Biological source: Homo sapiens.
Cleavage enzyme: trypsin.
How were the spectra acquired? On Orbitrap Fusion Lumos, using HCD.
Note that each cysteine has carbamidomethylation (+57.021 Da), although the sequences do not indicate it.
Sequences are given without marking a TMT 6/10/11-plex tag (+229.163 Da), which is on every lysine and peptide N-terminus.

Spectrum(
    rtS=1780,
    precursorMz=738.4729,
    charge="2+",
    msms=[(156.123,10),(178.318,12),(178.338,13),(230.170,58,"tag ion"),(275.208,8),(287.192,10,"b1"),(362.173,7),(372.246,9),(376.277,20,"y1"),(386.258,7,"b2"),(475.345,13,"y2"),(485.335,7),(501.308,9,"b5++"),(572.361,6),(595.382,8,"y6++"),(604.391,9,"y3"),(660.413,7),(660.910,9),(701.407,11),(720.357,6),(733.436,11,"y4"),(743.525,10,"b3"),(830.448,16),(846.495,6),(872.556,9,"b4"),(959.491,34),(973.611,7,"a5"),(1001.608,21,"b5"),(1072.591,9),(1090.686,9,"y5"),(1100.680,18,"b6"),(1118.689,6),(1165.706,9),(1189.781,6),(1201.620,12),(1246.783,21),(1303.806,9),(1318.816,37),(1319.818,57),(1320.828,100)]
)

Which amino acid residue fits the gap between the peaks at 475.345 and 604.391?
A gap of 129.046 fits glutamate (E), residue mass 129.043.

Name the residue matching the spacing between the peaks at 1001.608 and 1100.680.
Here the gap is 99.072, a match for valine (V) with its residue mass of 99.068.

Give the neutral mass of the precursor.
It is 1474.931 Da, since (m/z − 1.00728) × 2 gives that value.

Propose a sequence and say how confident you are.
GVKEEVK [confident, 99%]

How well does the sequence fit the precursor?
Compared with the calculated m/z (738.4737), the error amounts to -1.0 ppm.